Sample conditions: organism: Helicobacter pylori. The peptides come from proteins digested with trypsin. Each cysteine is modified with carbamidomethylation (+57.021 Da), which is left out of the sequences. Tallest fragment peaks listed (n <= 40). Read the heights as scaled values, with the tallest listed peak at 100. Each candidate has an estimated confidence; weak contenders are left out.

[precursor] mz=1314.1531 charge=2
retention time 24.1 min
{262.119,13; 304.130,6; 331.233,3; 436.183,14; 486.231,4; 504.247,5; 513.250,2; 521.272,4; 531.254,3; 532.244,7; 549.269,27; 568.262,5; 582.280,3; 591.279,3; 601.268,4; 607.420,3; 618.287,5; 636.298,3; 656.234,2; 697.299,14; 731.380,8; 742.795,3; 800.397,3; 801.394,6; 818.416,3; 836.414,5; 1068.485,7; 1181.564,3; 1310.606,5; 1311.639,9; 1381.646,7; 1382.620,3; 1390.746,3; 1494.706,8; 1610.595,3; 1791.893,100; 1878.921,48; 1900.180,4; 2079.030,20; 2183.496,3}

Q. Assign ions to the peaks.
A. y4 (568.26) | y5 (697.30) | y8 (1068.49) | y9 (1181.56) | y10 (1310.61) | y11 (1381.65) | y12 (1494.71) | y15 (1791.89) | y16 (1878.92) | y18 (2079.03) | b4 (436.18) | b5 (549.27) | b6 (636.30) | b8 (836.41) | b3-H2O (304.13) | b5-H2O (531.25) | b5-NH3 (532.24) | b6-H2O (618.29) | b7-H2O (731.38) | b8-H2O (818.42) | a5 (521.27) | internal FN (262.12)

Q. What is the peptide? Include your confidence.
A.
1. SSFNISLSPSLLAEIEEIEYEEK 99%